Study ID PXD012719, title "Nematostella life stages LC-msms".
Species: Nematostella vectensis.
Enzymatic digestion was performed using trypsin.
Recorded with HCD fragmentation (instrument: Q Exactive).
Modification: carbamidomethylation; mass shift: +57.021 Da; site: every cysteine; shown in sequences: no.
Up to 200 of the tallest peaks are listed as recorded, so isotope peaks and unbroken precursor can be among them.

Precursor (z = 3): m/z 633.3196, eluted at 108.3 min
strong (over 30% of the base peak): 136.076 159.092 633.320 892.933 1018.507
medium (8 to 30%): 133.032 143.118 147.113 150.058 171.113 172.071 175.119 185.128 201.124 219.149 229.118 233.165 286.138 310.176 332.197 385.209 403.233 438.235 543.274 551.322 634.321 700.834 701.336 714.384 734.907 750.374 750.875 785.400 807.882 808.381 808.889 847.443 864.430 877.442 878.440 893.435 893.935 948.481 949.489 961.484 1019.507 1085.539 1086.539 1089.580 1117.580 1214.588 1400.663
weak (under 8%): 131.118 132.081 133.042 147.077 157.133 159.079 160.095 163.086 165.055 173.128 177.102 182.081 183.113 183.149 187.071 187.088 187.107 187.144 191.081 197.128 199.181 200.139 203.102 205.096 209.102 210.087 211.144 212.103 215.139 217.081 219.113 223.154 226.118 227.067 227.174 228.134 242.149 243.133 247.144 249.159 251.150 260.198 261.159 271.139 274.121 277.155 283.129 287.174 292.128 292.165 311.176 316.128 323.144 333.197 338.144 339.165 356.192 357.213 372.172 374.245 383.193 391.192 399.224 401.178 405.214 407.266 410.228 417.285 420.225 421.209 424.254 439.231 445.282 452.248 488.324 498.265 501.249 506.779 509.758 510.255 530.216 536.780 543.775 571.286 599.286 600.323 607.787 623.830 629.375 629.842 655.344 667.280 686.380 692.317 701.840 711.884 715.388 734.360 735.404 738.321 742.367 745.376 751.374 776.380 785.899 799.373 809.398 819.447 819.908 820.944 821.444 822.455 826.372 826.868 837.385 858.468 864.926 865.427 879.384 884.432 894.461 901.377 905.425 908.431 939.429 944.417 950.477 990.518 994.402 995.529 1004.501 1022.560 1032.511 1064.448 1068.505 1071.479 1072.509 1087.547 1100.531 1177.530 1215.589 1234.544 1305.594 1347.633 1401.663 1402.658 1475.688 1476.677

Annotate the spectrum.
147.113: y1 +K
310.176: y2 +Y
438.235: y3 +Q
551.322: y4 +L
714.384: y5 +Y
877.442: y6 +Y
439.231: y6++
948.481: y7 +A
1085.539: y8 +H
543.274: y8++
1214.588: y9 +E
607.787: y9++
1400.663: y10 +W
700.834: y10++
750.374: y11++ +V
807.882: y12++ +D
864.430: y13++ +I
892.933: y14++ +G
171.113: b2 +LG
399.224: b4 +ID
950.477: b8
1347.633: b11 +AYY
292.165: y2-H2O
147.077: y2-NH3++
420.225: y3-H2O
421.209: y3-NH3
1068.505: y8-NH3
599.286: y9-NH3++
692.317: y10-NH3++
799.373: y12-NH3++
884.432: y14-NH3++
143.118: a2
633.320: precursor+++
201.124: internal ID-CO
209.102: internal HA
229.118: internal ID
242.149: internal LQ
249.159: internal YL-CO
277.155: internal YL
286.138: internal GID
292.128: internal QY
316.128: internal WE
338.144: internal EHA
385.209: internal GIDV
405.214: internal YLQ
136.076: immonium Y
159.092: immonium W
160.095: immonium W isotope
311.176: y2 isotope
543.775: y8++ isotope
701.336: y10++ isotope
701.840: y10++ 2nd isotope
715.388: y5 isotope
750.875: y11++ isotope
751.374: y11++ 2nd isotope
808.381: y12++ isotope
808.889: y12++ 2nd isotope
809.398: y12++ 3rd isotope
864.926: y13++ isotope
865.427: y13++ 2nd isotope
878.440: y6 isotope
893.435: y14++ isotope
893.935: y14++ 2nd isotope
949.489: y7 isotope
1086.539: y8 isotope
1087.547: y8 2nd isotope
1215.589: y9 isotope
1401.663: y10 isotope
1402.658: y10 2nd isotope

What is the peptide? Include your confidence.
LGIDVWEHAYYLQYK, almost certain

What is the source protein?
Superoxide dismutase (NEMVEDRAFT_v1g236349, A7RHP7), residues 179 to 193.